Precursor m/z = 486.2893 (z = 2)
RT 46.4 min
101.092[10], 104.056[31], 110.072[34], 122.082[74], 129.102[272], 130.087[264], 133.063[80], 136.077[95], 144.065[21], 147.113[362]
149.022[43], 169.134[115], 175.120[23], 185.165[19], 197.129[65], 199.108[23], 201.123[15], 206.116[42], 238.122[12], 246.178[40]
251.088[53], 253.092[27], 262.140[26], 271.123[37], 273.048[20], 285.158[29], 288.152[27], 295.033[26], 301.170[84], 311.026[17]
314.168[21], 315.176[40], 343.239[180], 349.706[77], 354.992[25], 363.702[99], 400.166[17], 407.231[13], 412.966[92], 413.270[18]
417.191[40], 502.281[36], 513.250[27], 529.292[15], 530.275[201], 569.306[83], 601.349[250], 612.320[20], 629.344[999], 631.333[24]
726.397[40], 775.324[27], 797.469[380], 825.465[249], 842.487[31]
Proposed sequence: MRELVPVK
ID confidence: 99%
Also possible: none close
Mods: none; Precursor mass error: +0.7 ppm; Share of listed intensity explained: 72%; Bonds covered: 6 of 7; Order not fixed by the main ion series: M1-R2
Fragment annotation: y1-H2O (129.102); y1-NH3 (130.087); y1 (147.113); int. VP-CO (169.134); int. VP (197.129); y2 (246.178); b2-NH3 (271.123); b2 (288.152); b5²⁺ (315.176); b6²⁺ (363.702); b3-NH3 (400.166); b3 (417.191); a4 (502.281); b4-NH3 (513.250); b4 (530.275); a5 (601.349); b5-NH3 (612.320); b5 (629.344); b6 (726.397); a7 (797.469); b7 (825.465)

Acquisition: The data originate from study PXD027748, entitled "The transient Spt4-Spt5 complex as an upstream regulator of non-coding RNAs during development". Sample from Paramecium tetraurelia. Experimental condition: material: whole-cell extract; time: beginning of sexual cycle (meiosis); medium: WGP medium, then starved; extract: anti-FLAG immunoprecipitate. Proteolysis was carried out with trypsin. Spectrometer: Q Exactive.